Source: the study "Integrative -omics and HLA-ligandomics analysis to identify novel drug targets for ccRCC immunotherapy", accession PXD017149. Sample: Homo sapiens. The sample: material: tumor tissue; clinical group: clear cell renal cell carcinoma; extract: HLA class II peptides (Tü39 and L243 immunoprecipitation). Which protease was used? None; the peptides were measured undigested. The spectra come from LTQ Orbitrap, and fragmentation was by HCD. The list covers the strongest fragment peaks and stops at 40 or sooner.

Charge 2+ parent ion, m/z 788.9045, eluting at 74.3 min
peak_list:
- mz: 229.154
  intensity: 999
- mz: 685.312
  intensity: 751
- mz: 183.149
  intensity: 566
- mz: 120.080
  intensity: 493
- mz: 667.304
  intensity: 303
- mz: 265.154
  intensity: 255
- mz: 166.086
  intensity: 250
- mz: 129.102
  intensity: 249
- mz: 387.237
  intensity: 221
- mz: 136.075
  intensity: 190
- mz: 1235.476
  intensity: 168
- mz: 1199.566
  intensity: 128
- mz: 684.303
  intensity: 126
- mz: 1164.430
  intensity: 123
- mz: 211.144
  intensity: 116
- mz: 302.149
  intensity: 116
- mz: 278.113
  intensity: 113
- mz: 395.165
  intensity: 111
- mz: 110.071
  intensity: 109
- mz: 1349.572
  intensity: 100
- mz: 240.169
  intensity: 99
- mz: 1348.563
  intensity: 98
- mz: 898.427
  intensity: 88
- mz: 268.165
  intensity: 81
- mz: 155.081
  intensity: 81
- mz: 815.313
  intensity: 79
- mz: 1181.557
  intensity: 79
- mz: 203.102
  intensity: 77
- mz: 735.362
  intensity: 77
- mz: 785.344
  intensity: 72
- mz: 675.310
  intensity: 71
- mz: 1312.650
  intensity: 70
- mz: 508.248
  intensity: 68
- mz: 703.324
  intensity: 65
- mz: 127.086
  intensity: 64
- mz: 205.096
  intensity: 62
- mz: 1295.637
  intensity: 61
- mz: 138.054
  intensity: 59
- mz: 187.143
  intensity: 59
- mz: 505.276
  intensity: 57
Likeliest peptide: FGPIYNYKDTIVF (0.90)
PTMs: none | Chemical formula: C78H109N15O20 | Error: -1.8 ppm | Cleavages seen: 5 of 12 | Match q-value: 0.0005 | Organism: Homo sapiens | Residues whose order the peaks leave open: F1-G2, I4-T10
Peak identities: F immonium = 120.080; y2 = 265.154; y1 = 166.086; Y immonium = 136.075; b10 = 1199.566; b3 = 302.149; int(GPI) = 268.165; b10-H2O = 1181.557; b6-NH3 = 675.310; b11 = 1312.650; b2 = 205.096